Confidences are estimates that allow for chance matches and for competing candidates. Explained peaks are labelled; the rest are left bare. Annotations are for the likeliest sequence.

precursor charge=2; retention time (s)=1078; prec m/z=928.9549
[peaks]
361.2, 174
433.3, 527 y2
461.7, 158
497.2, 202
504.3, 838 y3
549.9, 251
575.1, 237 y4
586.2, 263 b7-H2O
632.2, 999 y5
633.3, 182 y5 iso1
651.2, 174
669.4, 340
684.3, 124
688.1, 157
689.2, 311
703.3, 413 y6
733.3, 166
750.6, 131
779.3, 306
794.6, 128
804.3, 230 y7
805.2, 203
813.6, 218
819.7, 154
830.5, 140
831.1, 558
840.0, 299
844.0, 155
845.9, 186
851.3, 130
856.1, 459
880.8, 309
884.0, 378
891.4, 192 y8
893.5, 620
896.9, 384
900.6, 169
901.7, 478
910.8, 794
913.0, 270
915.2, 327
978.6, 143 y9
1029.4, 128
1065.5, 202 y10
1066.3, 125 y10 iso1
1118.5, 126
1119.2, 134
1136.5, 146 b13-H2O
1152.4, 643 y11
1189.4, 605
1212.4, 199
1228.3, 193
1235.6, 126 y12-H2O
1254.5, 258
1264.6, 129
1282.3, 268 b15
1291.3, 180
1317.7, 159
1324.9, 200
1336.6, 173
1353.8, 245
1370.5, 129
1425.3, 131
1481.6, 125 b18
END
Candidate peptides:
- EGTGSTATSSSSTAGAAGK(tmt), probability 0.99
Modified residues: a TMT 6/10/11-plex tag on K19
Theoretical neutral mass: 1855.8962 Da
Precursor error: -0.5 ppm
Matched intensity: 32%
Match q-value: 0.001
Protein match: Eukaryotic translation initiation factor 3 subunit H (EIF3H, O15372)
Residues: 6-24
Organism: Homo sapiens
Neutral mass: 1855.895 Da
Residues whose order the peaks leave open: E1-T8

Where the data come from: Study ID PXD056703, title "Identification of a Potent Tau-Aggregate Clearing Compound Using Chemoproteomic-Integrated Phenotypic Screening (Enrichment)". The sample is from Homo sapiens. Live SH-SY5Y cells treated with probe (5 µM) ± competitor (25 µM) 30 min; lysis, CuAAC click to biotin-azide, MeOH/CHCl3 precipitation, reduction/alkylation, streptavidin enrichment, on-bead trypsin digestion, TMT labelling, fractionation; Orbitrap Fusion Lumos. Conditions of this sample: strain: SH-SY5Y; material: cell lysate; extract: streptavidin enrichment of probe-labelled proteins. Protein cleavage by trypsin. How were the spectra acquired? On Orbitrap Fusion Lumos, using CID. MS2 resolution: low (0.5 m/z tolerance).